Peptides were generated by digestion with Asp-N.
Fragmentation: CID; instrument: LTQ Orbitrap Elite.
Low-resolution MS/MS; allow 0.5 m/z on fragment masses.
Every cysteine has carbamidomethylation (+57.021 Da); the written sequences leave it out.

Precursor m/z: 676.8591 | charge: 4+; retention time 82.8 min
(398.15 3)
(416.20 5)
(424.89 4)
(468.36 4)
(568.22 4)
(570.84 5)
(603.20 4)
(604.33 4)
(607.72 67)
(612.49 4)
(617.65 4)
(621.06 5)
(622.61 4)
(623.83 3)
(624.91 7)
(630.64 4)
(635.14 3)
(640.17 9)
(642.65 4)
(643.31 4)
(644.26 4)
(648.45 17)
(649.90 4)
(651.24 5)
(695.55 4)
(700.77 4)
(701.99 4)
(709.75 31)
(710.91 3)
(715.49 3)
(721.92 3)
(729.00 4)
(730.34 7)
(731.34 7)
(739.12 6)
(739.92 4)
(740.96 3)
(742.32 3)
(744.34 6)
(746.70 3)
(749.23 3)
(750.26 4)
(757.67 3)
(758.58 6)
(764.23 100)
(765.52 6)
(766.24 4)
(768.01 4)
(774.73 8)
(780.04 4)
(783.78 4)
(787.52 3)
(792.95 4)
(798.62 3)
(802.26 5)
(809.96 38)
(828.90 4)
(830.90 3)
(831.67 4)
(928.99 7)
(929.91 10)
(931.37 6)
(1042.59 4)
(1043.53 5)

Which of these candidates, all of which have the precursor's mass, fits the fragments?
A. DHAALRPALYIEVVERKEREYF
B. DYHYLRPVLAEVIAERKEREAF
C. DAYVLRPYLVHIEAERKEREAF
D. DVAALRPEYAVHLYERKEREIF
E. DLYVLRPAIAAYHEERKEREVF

DYHYLRPVLAEVIAERKEREAF, choice B.

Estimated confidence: 99%
Identified fragments: y5 651.24 | y13++ 774.73 | y18+++ 709.75 | y19+++ 764.23 | b3 416.20